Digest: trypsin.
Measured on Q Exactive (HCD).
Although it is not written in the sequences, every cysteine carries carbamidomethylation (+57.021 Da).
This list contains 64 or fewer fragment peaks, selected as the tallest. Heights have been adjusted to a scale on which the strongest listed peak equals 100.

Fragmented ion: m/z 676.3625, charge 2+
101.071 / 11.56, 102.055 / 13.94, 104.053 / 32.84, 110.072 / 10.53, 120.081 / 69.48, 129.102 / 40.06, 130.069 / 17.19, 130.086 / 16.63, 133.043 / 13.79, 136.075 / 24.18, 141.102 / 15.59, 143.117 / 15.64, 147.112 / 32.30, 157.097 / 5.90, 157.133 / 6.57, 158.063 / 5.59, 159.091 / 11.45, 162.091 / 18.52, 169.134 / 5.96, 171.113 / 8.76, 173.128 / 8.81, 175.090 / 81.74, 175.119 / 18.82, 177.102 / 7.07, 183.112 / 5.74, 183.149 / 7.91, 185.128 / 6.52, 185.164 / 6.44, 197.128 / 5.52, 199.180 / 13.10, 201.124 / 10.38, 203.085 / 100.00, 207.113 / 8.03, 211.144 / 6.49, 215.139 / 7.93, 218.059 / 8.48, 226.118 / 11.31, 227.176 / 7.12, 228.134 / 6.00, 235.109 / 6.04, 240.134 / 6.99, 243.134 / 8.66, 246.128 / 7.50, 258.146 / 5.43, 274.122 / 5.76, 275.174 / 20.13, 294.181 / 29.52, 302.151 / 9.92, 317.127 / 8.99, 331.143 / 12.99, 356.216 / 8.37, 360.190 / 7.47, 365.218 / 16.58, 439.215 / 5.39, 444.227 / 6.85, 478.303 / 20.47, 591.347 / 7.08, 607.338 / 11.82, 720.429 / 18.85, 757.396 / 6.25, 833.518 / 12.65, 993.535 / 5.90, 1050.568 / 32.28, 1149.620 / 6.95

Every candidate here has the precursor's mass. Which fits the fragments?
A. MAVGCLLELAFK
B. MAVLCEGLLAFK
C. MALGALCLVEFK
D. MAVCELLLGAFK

Answer: A (MAVGCLLELAFK).

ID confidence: 99%
Annotated peaks:
102.06,imm(E)
104.05,imm(M)
120.08,imm(F)
129.10,y1-H2O
130.09,y1-NH3
133.04,imm(C(cam))
143.12,int AV-CO
147.11,y1
157.10,int VG
157.13,int LA-CO
171.11,int AV
175.09,a2
185.13,int LA
199.18,int LL-CO
203.09,b2
215.14,int LE-CO
218.06,int GC
227.18,int LL
228.13,int AVG
243.13,int LE
246.13,int CL-CO
274.12,int CL
294.18,y2
302.15,b3
317.13,int VGC
331.14,int GCL
356.22,int LLE
365.22,y3
444.23,int GCLL
478.30,y4
607.34,y5
720.43,y6
833.52,y7
993.54,y8
1050.57,y9
1149.62,y10